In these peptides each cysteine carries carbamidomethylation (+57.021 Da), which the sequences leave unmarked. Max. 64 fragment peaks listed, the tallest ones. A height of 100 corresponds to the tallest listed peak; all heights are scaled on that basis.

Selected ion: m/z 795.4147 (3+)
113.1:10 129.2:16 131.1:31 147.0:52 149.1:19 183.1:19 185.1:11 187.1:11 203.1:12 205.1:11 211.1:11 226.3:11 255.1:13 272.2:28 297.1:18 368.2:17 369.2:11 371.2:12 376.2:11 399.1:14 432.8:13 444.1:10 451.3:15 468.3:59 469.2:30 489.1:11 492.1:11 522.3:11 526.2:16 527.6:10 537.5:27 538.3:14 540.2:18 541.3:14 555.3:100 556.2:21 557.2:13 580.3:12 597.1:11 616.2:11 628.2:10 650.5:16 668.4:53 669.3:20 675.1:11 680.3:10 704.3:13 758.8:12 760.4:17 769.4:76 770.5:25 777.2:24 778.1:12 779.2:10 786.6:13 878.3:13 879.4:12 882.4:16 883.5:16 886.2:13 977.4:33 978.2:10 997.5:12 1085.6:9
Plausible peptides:
  GPAAATAGYGCPLLSDLTLSPVPR (prob. 99%)
Backbone bonds with an ion: 13 of 23; Protein match: Transcription factor Gibbin (Ahdc1, Q6PAL7); Position in protein: 1521-1544; Residues the ladder does not order: G1-A4, T6-A7, G8-Y9, G10-C11, P12-S15, P23-R24
Peaks accounted for:
ion	m/z
y2-NH3	255.1
y2	272.2
b4	297.1
b5	368.2
y3	371.2
y4	468.3
b7	540.2
y5	555.3
y5 isotope	556.2
y6	668.4
y6 isotope	669.3
y13++	704.3
b9	760.4
y7	769.4
y7 isotope	770.5
y8	882.4
b11	977.4
b11 isotope	978.2
y9	997.5

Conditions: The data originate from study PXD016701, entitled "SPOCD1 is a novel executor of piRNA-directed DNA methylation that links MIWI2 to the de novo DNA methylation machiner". Sample source (organism): Mus musculus. The sample: material: foetal testis; time: embryonic day 16.5; genotype: Spocd1 HA-tagged (Spocd1HA/+); treatment: benzonase; extract: anti-HA immunoprecipitation. The proteins had been digested by trypsin. The peptide ions were fragmented by HCD; the mass spectrometer was Orbitrap Fusion Lumos. Fragment masses are of low resolution, good to about 0.5 m/z.